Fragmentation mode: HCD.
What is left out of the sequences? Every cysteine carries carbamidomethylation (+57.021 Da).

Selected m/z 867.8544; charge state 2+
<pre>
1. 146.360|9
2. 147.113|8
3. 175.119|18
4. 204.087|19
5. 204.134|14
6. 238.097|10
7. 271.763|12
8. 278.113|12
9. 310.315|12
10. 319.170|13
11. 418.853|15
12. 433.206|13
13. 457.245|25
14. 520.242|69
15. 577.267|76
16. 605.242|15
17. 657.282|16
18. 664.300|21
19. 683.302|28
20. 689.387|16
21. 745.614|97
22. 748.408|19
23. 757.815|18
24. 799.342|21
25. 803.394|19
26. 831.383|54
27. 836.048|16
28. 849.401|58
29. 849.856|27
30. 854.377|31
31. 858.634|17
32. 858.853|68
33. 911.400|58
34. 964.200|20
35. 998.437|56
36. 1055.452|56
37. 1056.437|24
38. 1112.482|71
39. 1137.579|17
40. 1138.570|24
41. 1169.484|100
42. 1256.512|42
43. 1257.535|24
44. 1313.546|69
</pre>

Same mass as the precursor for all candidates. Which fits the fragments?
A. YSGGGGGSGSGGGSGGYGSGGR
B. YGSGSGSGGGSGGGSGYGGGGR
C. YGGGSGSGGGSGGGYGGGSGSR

Answer C: YGGGSGSGGGSGGGYGGGSGSR.

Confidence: very high
Fragment annotation: 1169.484 = y15 | 577.267 = y7 | 1112.482 = y14 | 1313.546 = y17 | 520.242 = y6 | 858.853 = p-H2O++ | 911.400 = y11 | 998.437 = y12 | 1055.452 = y13 | 1256.512 = y16 | 854.377 = y10 | 757.815 = y20++ | 175.119 = y1 | 657.282 = y17++ | 605.242 = b8-H2O | 319.170 = y3 | 278.113 = b3